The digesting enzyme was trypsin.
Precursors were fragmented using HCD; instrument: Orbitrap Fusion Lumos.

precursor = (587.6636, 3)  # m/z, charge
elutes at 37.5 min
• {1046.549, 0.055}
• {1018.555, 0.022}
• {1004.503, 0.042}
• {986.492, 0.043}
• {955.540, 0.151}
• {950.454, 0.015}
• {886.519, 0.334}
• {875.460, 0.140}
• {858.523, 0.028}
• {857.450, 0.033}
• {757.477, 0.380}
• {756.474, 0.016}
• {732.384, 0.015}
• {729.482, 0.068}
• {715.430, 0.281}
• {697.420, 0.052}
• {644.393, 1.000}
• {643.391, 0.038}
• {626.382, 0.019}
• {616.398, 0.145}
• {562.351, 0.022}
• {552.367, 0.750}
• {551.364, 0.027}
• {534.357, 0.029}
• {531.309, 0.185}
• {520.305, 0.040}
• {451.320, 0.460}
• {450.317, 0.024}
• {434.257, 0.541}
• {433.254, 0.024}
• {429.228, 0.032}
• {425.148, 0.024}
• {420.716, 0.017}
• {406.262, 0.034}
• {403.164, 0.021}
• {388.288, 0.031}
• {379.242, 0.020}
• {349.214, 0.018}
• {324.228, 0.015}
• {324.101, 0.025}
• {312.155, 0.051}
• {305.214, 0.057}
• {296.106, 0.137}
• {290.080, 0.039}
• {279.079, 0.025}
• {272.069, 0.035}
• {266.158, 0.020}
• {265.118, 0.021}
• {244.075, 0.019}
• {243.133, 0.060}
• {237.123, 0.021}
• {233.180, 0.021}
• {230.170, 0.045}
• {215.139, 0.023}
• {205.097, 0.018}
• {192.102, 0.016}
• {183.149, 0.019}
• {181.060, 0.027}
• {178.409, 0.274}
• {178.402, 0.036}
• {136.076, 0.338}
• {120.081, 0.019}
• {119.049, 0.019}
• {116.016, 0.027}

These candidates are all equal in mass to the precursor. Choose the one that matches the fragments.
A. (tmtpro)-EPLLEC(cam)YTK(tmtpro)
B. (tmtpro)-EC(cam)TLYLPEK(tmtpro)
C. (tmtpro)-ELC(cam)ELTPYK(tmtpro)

(A)

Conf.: very high, 99%
Peak assignments: 136.076 = Imm-Y | 215.139 = LE-CO internal | 237.123 = YT-CO internal | 243.133 = LE internal | 265.118 = YT internal | 272.069 = EC(cam)-H2O internal | 290.080 = EC(cam) internal | 296.106 = C(cam)Y-CO internal | 305.214 = cleaved tag | 324.101 = C(cam)Y internal | 324.228 = PLL internal | 349.214 = y3-H2O++ | 403.164 = LEC(cam) internal | 406.262 = a1 | 425.148 = C(cam)YT internal | 429.228 = y4-H2O++ | 434.257 = b1 | 451.320 = y1 | 531.309 = b2 | 534.357 = y2-H2O | 552.367 = y2 | 616.398 = a3 | 626.382 = b3-H2O | 644.393 = b3 | 697.420 = y3-H2O | 715.430 = y3 | 729.482 = a4 | 757.477 = b4 | 857.450 = y4-H2O | 858.523 = a5 | 875.460 = y4 | 886.519 = b5 | 986.492 = y5-H2O | 1004.503 = y5 | 1018.555 = a6 | 1046.549 = b6